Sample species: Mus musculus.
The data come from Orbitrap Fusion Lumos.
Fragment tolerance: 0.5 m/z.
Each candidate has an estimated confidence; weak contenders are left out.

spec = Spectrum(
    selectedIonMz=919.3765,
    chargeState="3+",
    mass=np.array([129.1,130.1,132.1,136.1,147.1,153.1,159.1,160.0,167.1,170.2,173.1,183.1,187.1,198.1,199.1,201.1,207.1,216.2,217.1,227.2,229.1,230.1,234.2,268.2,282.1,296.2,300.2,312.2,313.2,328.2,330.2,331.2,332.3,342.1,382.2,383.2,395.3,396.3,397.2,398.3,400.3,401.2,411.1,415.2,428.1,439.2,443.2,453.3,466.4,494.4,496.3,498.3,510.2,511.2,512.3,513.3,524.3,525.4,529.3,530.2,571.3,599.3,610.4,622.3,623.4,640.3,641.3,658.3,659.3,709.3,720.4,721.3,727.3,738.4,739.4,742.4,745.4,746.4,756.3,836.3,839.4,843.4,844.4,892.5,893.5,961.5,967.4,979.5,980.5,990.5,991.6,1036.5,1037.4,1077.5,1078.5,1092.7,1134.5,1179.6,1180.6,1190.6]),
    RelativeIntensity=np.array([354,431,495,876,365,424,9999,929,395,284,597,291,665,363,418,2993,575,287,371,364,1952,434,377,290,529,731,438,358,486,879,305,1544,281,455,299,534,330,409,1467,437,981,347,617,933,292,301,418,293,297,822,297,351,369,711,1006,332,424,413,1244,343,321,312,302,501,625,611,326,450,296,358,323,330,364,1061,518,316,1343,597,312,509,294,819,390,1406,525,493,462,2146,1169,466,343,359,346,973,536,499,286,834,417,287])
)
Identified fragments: 129.1 y1-18; 130.1 y1-17; 147.1 y1; 159.1 immonium W; 201.1 a2; 229.1 b2; 234.2 y2; 313.2 y3-18; 331.2 y3; 397.2 b3-18; 398.3 b3-18 M+1; 400.3 y4-98; 401.2 y4-98 M+1; 415.2 b3; 494.4 b4-18; 498.3 y4; 512.3 b4; 513.3 b4 M+1; 529.3 y5-98; 530.2 y5-98 M+1; 658.3 y6-98; 742.4 b6; 745.4 y7-98; 746.4 y7-98 M+1; 756.3 y6; 843.4 y7; 844.4 y7 M+1; 892.5 y8-98; 893.5 y8-98 M+1; 979.5 y9-98; 980.5 y9-98 M+1; 1077.5 y9; 1078.5 y9 M+1; 1179.6 y11-98; 1180.6 y11-98 M+1; 1190.6 y10
Possible identities: {"DLWPMVS[Phospho]PEDTQSLSFSEES[Phospho]PSK": 0.90, "DLWPMVSPEDT[Phospho]QSLSFSEES[Phospho]PSK": 0.05}
PTMs: phosphorylation on S7 and phosphorylation on S20
Formula: C113H172N26O48P2S
Intensity explained: 58%
Protein: Microtubule-associated protein 1A (Map1a, Q9QYR6)
Location: 1171-1193
Precursor neutral mass: 2755.108 Da
Stretches of unproven order: D1-L2, M5-V6, S7-S13, S15-F16